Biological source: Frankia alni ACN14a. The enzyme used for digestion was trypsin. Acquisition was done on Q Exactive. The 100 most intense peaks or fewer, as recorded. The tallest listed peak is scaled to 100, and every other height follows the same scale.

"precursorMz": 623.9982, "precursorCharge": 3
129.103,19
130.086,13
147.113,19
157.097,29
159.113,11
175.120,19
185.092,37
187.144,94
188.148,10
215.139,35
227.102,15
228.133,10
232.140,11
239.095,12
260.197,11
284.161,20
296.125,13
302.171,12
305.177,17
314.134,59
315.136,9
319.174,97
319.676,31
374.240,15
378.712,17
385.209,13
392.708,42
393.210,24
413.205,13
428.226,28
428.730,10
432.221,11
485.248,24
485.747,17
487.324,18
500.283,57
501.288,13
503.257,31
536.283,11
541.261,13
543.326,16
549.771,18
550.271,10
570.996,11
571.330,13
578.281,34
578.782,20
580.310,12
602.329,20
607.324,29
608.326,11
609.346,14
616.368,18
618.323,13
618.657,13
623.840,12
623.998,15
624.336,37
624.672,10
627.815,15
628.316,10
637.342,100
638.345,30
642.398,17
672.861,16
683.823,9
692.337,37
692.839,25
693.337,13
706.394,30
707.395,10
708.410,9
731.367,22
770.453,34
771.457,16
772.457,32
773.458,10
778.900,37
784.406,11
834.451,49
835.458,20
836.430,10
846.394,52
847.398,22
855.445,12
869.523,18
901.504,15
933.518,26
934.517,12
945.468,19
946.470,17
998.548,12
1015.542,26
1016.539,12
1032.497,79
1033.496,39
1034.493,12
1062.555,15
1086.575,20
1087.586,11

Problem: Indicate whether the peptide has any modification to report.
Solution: None to report.

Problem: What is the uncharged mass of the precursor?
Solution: 1868.973 Da, which is the difference m/z − 1.00728 multiplied by 3.

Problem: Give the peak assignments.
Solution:
* 147.113 = y1
* 260.197 = y2
* 374.240 = y3
* 487.324 = y4
* 616.368 = y5
* 772.457 = y7
* 901.504 = y8
* 1015.542 = y9
* 1086.575 = y10
* 500.283 = b4
* 637.342 = b5
* 319.174 = b5^2
* 784.406 = b6
* 392.708 = b6^2
* 855.445 = b7
* 428.226 = b7^2
* 485.248 = b8^2
* 549.771 = b9^2
* 578.281 = b10^2
* 627.815 = b11^2
* 692.337 = b12^2
* 129.103 = y1-H2O
* 130.086 = y1-NH3
* 541.261 = b9-NH3^2
* 683.823 = b12-NH3^2
* 609.346 = a5
* 618.323 = precursor-NH3^3
* 623.998 = precursor^3
* 319.676 = b5^2+i
* 393.210 = b6^2+i
* 428.730 = b7^2+i
* 485.747 = b8^2+i
* 501.288 = b4+i
* 550.271 = b9^2+i
* 578.782 = b10^2+i
* 618.657 = precursor-NH3^3+i
* 628.316 = b11^2+i
* 638.345 = b5+i
* 692.839 = b12^2+i
* 693.337 = b12^2+2i
* 773.458 = y7+i
* 1016.539 = y9+i
* 1087.586 = y10+i

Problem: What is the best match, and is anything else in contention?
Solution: RITEHFANEGVELNLK [99%]

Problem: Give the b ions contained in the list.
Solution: b4, b5, b6, b7, b8, b9, b10, b11 and b12.